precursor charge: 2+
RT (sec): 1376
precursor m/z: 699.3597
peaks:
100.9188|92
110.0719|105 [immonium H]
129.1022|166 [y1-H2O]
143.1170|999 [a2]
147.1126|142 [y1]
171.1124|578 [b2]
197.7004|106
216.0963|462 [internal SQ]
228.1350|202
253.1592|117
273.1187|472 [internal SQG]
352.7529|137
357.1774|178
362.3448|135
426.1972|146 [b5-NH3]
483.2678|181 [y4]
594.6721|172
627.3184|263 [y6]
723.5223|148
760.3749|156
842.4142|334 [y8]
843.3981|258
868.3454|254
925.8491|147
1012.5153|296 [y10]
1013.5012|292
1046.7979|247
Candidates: {"GISQGLSQGSHQAK": "90%"}
Formula: C57H96N20O21
Calculated mass: 1396.7059 Da
Precursor mass error: -0.7 ppm
Cleavages seen: 6 of 13
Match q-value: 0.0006
Measured neutral mass: 1396.705 Da
Residues the ladder does not order: G1-I2, S3-Q4, G5-L6, S7-Q8, G9-S10, H11-A13

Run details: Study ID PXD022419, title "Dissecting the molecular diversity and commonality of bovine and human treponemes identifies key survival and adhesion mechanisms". Sample conditions: material: cell pellet. Digestion: trypsin. The experiment used Q Exactive as its mass spectrometer.